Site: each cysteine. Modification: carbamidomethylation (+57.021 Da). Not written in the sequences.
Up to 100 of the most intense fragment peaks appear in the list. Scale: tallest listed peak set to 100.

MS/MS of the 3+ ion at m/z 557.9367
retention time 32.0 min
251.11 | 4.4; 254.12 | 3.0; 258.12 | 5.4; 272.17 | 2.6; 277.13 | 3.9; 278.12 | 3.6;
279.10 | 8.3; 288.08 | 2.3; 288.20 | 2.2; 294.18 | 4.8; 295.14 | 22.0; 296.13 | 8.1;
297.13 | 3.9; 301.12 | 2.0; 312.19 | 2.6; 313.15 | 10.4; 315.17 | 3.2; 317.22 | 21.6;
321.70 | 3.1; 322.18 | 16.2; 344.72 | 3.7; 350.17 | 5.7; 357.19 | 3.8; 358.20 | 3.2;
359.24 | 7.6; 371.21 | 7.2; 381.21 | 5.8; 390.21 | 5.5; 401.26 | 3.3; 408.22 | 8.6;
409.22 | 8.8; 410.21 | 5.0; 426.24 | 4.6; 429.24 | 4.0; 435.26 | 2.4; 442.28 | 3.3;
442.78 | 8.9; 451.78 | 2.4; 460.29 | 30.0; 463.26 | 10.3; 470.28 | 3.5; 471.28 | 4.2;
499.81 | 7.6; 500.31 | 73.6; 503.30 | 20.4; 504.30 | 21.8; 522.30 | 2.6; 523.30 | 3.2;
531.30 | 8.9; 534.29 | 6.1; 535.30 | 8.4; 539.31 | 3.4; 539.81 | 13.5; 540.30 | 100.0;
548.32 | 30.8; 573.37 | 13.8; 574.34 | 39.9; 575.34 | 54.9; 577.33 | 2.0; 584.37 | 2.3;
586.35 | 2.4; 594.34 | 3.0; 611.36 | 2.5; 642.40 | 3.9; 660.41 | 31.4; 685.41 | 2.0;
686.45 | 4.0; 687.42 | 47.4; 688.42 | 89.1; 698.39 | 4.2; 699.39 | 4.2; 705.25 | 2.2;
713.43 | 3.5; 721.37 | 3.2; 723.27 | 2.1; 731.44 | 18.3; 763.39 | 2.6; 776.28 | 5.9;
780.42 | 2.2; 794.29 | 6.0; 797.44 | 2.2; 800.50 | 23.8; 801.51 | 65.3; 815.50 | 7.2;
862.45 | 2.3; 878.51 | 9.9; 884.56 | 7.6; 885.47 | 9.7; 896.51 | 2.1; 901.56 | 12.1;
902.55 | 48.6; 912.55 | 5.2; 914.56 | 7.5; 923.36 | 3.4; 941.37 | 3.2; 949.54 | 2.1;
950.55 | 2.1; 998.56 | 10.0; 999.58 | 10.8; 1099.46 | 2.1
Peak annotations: 288.20 [y2], 301.12 [b4], 321.70 [y6-H2O²⁺], 359.24 [y3], 442.28 [y4-H2O], 460.29 [y4], 573.37 [y5], 642.40 [y6-H2O], 660.41 [y6], 705.25 [b8-H2O], 713.43 [y7-H2O], 723.27 [b8], 731.44 [y7], 776.28 [b9-H2O], 794.29 [b9], 878.51 [y8], 923.36 [b10-H2O], 941.37 [b10], 949.54 [y9], 950.55 [y9 M+1]
ID: GGADDGYSAFASLTAIR
Match probability: 90%
Mods: none
Elemental formula: C72H110N20O26
Mass error: -1.0 ppm
Intensity explained: 13%
Protein match: Peptidase, M20 (Glutamate carboxypeptidase) family (MXAN_0543, Q1DEW1)
Neutral mass: 1670.788 Da
Order not shown by the fragments: G1-D4, D5-S8, I16-R17
Probable co-eluting peptide: NPTLLAWVAK [z=2] - 313.15 [b3], 317.22 [y3], 426.24 [b4], 503.30 [y4], 574.34 [y5], 687.42 [y6], 901.56 [y8]

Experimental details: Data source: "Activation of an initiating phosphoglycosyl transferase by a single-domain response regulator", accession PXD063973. Sample source (organism): Myxococcus xanthus DK 1622. Sample conditions: strain: DK1622 background; material: cells. Proteolysis was carried out with trypsin. Fragment spectra were generated by HCD and measured on Orbitrap Exploris 480.